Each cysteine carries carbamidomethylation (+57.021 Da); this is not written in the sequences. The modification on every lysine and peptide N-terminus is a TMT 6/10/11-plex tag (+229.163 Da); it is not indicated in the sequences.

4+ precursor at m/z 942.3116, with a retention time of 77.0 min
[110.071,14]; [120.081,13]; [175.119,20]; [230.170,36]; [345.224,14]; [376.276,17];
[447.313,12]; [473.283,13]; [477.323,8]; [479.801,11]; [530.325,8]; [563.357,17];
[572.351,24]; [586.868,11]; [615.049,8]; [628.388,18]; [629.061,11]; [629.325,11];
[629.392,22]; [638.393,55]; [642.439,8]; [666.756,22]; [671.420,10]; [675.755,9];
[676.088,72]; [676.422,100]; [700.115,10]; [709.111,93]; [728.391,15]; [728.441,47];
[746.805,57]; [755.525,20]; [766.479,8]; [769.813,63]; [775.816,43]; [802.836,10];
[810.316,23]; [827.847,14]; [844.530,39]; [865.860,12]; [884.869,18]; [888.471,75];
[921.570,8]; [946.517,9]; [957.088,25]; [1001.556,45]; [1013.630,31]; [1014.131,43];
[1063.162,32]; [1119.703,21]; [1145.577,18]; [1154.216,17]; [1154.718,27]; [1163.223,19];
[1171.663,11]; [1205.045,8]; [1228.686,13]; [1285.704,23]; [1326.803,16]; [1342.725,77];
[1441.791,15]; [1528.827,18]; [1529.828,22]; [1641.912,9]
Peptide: ELKETLSAKPGAIVLSVGGGGLLCGVVQGLR [firm, 99%]
Modifications: only the fixed ones
Molecular formula: C159[13C]12H296N41[15N]3O47S
Intensity explained: 78%
Bond coverage: 23 of 30
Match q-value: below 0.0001
Protein: L-serine dehydratase/L-threonine deaminase (Sds, Q8VBT2)
Order not fixed by the main ion series: E1-E4, S7-K9, P10-G11, G29-L30
Peak labels: 676.422 is b13(3+) isotope; 709.111 is b14(3+); 1342.725 is y14; 888.471 is y8; 676.088 is b13(3+); 746.805 is b15(3+); 638.393 is b12(3+); 728.441 is y7; 1001.556 is y9; 775.816 is b16(3+); 1014.131 is b13(2+) isotope; 844.530 is b9(2+); 230.170 is tag ion; 1063.162 is b14(2+); 1013.630 is b13(2+); 1154.718 is b6-H2O; 957.088 is b12(2+); 572.351 is y5; 1285.704 is y13; 1529.828 is y16 isotope; 1119.703 is b15(2+); 175.119 is y1; 1163.223 is b16(2+); 884.869 is b21(3+); 1528.827 is y16; 563.357 is b9(3+); 1154.216 is b16-H2O(2+); 1326.803 is b21(2+); 1441.791 is y15; 345.224 is y3; 827.847 is b18(3+); 1228.686 is y12; 473.283 is y4; 865.860 is b20(3+); 586.868 is b6(2+); 1171.663 is y11; 479.801 is b4(2+); 671.420 is y6; 1641.912 is y17; 921.570 is b11(2+); 530.325 is b5(2+)

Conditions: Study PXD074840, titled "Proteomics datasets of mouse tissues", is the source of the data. The material is from Mus musculus. Experimental condition: strain: C57BL/6N; sex: male and female mixed in TMT set. Enzyme: trypsin. Instrument and fragmentation method: Orbitrap Exploris 240, HCD.